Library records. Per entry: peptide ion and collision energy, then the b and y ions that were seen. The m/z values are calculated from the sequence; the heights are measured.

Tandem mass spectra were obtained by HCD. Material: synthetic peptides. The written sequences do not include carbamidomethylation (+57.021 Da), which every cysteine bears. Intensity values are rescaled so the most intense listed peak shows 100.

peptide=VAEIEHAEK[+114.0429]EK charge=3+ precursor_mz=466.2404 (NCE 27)
147.113|11 y1
171.113|14 b2
413.239|6 b4
428.220|9 y6++
492.741|7 y7++
518.293|3 y3
549.283|18 y8++
613.804|48 y9++
647.336|4 y4
649.323|100 y10++
718.373|9 y5
855.432|6 y6
984.474|4 y7

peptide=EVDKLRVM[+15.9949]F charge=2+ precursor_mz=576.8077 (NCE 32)
166.086|14 y1
229.118|14 b2
313.122|12 y2
344.145|3 b3
371.216|3 b6++
405.239|17 y6++
412.190|5 y3
420.751|4 b7++
462.752|39 y7++
472.240|2 b4
494.268|28 b8++
512.286|21 y8++
568.291|100 y4
585.324|6 b5
681.375|75 y5
741.425|9 b6
809.470|33 y6
840.494|5 b7
924.497|87 y7
987.529|3 b8
1023.566|2 y8

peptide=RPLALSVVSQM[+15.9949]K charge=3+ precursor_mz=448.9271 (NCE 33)
147.113|4 y1
254.161|4 b2
255.123|2 y4++
276.187|2 b5++
294.148|34 y2
304.657|8 y5++
319.703|8 b6++
367.245|13 b3
369.237|1 b7++
422.207|7 y3
438.282|80 b4
509.239|100 y4
546.310|2 y10++
551.366|49 b5
608.307|73 y5
638.398|88 b6
707.376|9 y6
737.467|51 b7
794.408|9 y7
836.535|2 b8

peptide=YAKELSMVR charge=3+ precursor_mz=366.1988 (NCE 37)
175.119|100 y1
203.118|26 y3++
235.108|7 b2
274.187|59 y2
303.176|2 y5++
363.203|4 b3
405.228|56 y3
431.744|2 y7++
492.260|81 y4
605.344|44 y5
734.387|62 y6
862.482|2 y7

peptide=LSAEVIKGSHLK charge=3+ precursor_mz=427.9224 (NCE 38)
147.113|40 y1
201.123|36 b2
260.197|30 y2
272.160|3 b3
335.206|8 y6++
391.748|8 y7++
397.256|21 y3
401.203|5 b4
484.288|14 y4
500.271|5 b5
505.803|7 y9++
541.309|92 y5
584.838|10 y11++
669.404|100 y6
782.488|68 y7
881.557|30 y8
1010.599|13 y9
1022.563|4 b10

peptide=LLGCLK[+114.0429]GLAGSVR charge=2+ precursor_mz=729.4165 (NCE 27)
175.119|10 y1
227.175|15 b2
274.187|3 y2
284.197|5 b3
361.219|6 y3
418.241|33 y4
444.228|16 b4
451.264|3 y8++
489.278|33 y5
507.806|7 y9++
557.312|9 b5
587.822|19 y10++
602.362|10 y6
616.332|100 y11++
659.383|98 y7
672.874|54 y12++
799.449|34 b6
856.471|5 b7
901.521|49 y8
969.555|14 b8
1014.605|30 y9
1040.592|17 b9
1097.614|2 b10
1174.636|7 y10
1231.658|47 y11
1283.714|3 b12

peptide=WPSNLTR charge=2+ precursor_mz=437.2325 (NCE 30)
175.119|7 y1
276.167|4 y2
284.139|2 b2
344.193|25 y6++
371.171|1 b3
389.251|4 y3
503.294|22 y4
590.326|34 y5
687.378|100 y6

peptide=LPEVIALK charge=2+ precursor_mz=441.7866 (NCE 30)
147.113|7 y1
211.144|4 b2
260.197|4 y2
331.234|5 y3
340.187|2 b3
385.245|100 y7++
439.255|3 b4
444.318|5 y4
543.386|11 y5
623.376|5 b6
672.429|17 y6
769.482|19 y7

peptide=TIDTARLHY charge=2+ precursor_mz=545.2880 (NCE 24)
182.081|23 y1
215.139|26 b2
319.140|15 y2
330.166|9 b3
380.709|5 y6++
432.224|5 y3
438.222|21 y7++
454.751|59 b8++
494.764|12 y8++
502.251|6 b5
658.352|3 b6
659.362|8 y5
760.410|16 y6
771.436|15 b7
875.437|100 y7

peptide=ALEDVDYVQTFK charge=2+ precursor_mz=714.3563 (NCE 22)
147.113|6 y1
185.128|66 b2
294.181|10 y2
314.171|19 b3
395.229|20 y3
429.198|27 b4
500.261|19 y8++
523.287|30 y4
528.266|31 b5
622.296|13 y10++
622.356|16 y5
643.293|10 b6
678.838|10 y11++
785.419|27 y6
806.357|10 b7
900.446|100 y7
905.425|9 b8
999.515|28 y8
1033.484|4 b9
1114.542|58 y9
1134.531|3 b10
1243.584|61 y10
1281.600|2 b11

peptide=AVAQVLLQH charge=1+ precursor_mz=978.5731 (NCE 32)
156.077|88 y1
171.113|39 b2
242.150|32 b3
284.135|26 y2
370.208|100 b4
397.219|52 y3
469.277|100 b5
510.303|47 y4
582.361|67 b6
609.372|17 y5
695.445|21 b7
737.430|3 y6
808.468|8 y7
823.504|5 b8

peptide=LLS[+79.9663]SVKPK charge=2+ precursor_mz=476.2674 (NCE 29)
147.113|23 y1
227.175|55 b2
244.166|59 y2
363.183|7 y6++
372.261|27 y3
394.174|8 b3
419.725|11 y7++
471.329|12 y4
558.361|30 y5
725.359|100 y6
838.443|11 y7